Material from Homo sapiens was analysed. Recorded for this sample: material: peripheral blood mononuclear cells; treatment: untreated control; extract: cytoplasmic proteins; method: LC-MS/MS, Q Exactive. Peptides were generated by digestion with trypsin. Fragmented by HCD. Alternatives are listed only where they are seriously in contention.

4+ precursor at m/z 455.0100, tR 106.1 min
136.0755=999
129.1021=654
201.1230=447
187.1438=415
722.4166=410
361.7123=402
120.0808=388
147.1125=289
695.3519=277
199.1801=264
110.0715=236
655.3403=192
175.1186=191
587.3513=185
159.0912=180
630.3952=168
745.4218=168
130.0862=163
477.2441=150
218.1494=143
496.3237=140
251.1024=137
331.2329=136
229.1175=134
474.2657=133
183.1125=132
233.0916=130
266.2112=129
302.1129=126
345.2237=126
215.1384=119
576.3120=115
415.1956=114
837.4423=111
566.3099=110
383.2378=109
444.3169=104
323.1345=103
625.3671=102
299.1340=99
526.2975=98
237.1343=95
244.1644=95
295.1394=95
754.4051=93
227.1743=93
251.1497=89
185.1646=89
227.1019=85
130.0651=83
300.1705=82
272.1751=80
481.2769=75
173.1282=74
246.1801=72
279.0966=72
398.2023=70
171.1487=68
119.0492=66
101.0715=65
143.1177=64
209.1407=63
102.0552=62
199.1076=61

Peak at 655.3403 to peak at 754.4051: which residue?
A residue mass of 99.0684, that of valine (V), matches the observed gap of 99.0648.

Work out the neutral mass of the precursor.
1816.011 Da, from (m/z − 1.00728) × 4.

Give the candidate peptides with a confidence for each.
DLKPSNVLLDPELHVK
Confidence: near certain, 99%

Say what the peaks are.
147.11: y1+
246.18: y2+
383.24: y3+
496.32: y4+
625.37: y5+
722.42: y6+
361.71: y6++
837.44: y7+
229.12: b2+
655.34: b6+
754.41: b7+
129.10: y1-H2O+
130.09: y1-NH3+
201.12: a2+
299.13: internal PSN
398.20: internal PSNV
477.24: internal PELH
576.31: internal PELHV
102.06: Imm-E
110.07: Imm-H

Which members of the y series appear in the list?
y1, y2, y3, y4, y5, y6 and y7.